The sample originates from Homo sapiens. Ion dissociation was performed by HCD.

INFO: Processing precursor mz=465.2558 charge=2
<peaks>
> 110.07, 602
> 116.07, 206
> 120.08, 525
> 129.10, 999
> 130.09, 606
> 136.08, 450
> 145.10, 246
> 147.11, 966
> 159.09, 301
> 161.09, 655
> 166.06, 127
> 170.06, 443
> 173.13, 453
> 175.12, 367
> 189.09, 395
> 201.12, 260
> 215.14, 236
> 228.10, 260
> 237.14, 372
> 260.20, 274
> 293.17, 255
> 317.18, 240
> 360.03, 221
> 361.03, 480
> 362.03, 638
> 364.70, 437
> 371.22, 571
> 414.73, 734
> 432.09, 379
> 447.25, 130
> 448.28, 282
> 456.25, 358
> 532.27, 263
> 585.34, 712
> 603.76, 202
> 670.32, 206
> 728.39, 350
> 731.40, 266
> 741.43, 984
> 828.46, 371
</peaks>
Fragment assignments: immonium H 110.07, y1-18 129.10, y1-17 130.09, y1 147.11, a2 161.09, b2 189.09, internal TI 215.14, b3-18 228.10, internal VH 237.14, y2 260.20, y5^2 293.17, y7^2 371.22, y8^2 414.73, y4 448.28, parent-18^2 456.25, y5 585.34, b7 670.32, y7 741.43, y8 828.46
Suggested sequence: TSGVHSTIK - near certain, 99%
Modifications: none; Chemical formula: C39H68N12O14; Precursor error: -0.8 ppm; Share of listed intensity explained: 58%; Protein match: Interferon-inducible protein AIM2 (AIM2, O14862); Location: 327-335; Organism: Homo sapiens; Order taken from the database: G3-V4, S6-T7